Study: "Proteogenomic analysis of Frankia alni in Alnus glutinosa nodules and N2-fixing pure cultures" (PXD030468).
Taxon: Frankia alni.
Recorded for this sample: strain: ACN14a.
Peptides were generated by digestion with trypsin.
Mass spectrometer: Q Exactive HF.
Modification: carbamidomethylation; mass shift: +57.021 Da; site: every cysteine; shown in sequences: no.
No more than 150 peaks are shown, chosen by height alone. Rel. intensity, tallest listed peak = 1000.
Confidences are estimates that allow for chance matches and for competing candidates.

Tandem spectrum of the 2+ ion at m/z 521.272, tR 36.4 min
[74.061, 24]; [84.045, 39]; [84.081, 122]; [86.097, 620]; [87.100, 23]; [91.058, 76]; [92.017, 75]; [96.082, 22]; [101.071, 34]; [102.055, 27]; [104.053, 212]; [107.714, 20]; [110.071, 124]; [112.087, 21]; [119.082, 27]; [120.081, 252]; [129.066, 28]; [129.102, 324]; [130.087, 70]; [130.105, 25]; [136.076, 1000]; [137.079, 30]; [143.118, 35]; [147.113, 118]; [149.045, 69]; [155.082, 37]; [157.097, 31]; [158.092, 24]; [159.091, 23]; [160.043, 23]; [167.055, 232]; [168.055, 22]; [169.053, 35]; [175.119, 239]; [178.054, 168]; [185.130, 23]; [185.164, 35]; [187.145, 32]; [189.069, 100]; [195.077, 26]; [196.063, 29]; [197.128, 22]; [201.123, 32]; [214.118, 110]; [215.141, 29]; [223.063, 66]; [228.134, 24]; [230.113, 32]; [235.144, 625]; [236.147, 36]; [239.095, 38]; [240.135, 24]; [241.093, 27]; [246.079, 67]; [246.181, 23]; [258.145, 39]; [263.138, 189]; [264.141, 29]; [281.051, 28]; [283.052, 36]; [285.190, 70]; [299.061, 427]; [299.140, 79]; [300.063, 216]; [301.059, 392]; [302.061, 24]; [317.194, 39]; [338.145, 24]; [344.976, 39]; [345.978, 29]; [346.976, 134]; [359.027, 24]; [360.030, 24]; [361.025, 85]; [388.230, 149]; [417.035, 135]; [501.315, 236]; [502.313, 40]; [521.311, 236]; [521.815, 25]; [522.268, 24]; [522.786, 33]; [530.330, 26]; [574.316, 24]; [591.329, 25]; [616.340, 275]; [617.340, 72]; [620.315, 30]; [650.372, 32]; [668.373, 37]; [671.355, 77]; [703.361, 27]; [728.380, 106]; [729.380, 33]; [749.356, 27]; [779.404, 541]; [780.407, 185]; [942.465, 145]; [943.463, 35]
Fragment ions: 86.097 = imm L/I, 87.100 = imm L/I M+1, 112.087 = imm R-NH3, 136.076 = imm Y, 137.079 = imm Y M+1, 158.092 = y1-NH3, 175.119 = y1, 185.130 = int LA, 214.118 = int AAA, 235.144 = a2, 236.147 = a2 M+1, 263.138 = b2, 264.141 = b2 M+1, 317.194 = y3, 388.230 = y4, 501.315 = y5, 616.340 = y6, 617.340 = y6 M+1, 779.404 = y7, 780.407 = y7 M+1, 942.465 = y8, 943.463 = y8 M+1
Likeliest peptide: VYYDLAAAR
How sure: near certain
Formula: C48H72N12O14; Theoretical neutral mass: 1040.5291 Da; Intensity explained: 46%; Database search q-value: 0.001; Taxon: Frankia alni; Precursor neutral mass: 1040.529 Da